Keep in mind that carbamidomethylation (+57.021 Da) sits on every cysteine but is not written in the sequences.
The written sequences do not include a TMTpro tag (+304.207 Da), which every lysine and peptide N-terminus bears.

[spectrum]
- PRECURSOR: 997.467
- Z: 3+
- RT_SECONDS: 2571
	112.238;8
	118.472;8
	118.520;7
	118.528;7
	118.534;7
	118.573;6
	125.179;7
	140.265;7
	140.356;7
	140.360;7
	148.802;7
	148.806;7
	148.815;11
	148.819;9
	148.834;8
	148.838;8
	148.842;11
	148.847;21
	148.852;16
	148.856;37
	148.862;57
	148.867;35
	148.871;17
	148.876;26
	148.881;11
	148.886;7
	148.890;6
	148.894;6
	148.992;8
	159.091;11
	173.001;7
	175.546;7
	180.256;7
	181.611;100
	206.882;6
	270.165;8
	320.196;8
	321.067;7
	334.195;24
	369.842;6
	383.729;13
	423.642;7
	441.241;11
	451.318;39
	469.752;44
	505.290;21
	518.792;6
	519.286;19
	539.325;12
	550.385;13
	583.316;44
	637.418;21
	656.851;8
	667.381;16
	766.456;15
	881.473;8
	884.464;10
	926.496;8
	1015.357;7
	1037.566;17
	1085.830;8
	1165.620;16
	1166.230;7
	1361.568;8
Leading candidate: PHQVDGVQFMWDCCCESVK, secure, 99%
Elemental formula: C116[13C]14H198N30[15N]4O38S4 | Theoretical neutral mass: 2989.3840 Da | Explained intensity: 38% | Bonds covered: 13 of 18 | Measured neutral mass: 2989.379 Da | Residues the ladder does not order: P1-H2, M10-W11, D12-C14, C15-E16
Fragment annotation:
| m/z | ion |
|---|---|
| 451.318 | y1 +K |
| 550.385 | y2 +V |
| 637.418 | y3 +S |
| 926.496 | y5 +CE |
| 1361.568 | y8 +DCC |
| 539.325 | b2 +PH |
| 270.165 | b2 2+ |
| 667.381 | b3 +Q |
| 334.195 | b3 2+ |
| 766.456 | b4 +V |
| 383.729 | b4 2+ |
| 881.473 | b5 +D |
| 441.241 | b5 2+ |
| 469.752 | b6 2+ +G |
| 1037.566 | b7 +V |
| 519.286 | b7 2+ |
| 1165.620 | b8 +Q |
| 583.316 | b8 2+ |
| 656.851 | b9 2+ +F |
| 159.091 | immonium W |

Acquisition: The sample derives from Homo sapiens. The sample: material: Merkel cell carcinoma cells. Enzymatic digestion was performed using trypsin. Instrument: Orbitrap Eclipse (fragmentation by HCD).